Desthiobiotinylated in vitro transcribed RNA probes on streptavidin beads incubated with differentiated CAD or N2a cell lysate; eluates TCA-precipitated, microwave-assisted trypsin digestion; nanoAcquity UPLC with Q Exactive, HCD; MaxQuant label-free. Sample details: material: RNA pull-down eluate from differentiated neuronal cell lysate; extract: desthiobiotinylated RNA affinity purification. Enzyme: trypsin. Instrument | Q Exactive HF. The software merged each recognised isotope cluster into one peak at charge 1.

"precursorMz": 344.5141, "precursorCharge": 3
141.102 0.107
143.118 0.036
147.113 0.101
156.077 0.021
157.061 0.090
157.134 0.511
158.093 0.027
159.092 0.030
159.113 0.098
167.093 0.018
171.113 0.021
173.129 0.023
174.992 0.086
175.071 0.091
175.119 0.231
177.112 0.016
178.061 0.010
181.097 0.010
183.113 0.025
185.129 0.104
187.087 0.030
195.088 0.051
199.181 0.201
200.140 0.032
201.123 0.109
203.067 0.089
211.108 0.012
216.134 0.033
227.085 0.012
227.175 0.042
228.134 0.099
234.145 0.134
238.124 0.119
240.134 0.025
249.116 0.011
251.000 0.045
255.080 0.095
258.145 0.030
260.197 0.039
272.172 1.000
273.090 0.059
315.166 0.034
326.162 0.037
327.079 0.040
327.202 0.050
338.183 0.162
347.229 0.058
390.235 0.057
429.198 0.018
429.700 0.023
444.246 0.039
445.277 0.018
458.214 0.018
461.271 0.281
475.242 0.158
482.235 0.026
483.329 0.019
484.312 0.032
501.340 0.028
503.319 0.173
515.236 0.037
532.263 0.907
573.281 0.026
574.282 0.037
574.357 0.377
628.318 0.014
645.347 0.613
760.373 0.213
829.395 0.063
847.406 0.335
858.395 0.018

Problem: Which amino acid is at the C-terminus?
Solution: Arginine (R)

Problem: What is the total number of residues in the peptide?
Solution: Residues: 9.

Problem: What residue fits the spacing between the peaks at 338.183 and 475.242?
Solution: The separation is 137.059, consistent with histidine (H) at residue mass 137.059.

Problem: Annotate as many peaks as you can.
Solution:
y1 +R 175.12
y2 +Y 338.18
y3 +H 475.24
y3^2 238.12
y4 +G 532.26
y5 +L 645.35
y6 +D 760.37
y7 +S 847.41
b2 +AL 185.13
y1-17 158.09
y3-17 458.21
y4-17 515.24
y5-17 628.32
y7-18 829.40
a2 157.13
LG-28 internal 143.12
GH-28 internal 167.09
LG internal 171.11
LS-28 internal 173.13
SD-28 internal 175.07
LS-18 internal 183.11
GH internal 195.09
LS internal 201.12
SD internal 203.07

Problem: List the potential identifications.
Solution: ALSDLGHYR, 99%

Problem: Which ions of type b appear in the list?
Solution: b2.

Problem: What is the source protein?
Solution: C3H1-type domain-containing protein (Zc3h7a, Q3UBH9), residues 132 to 140.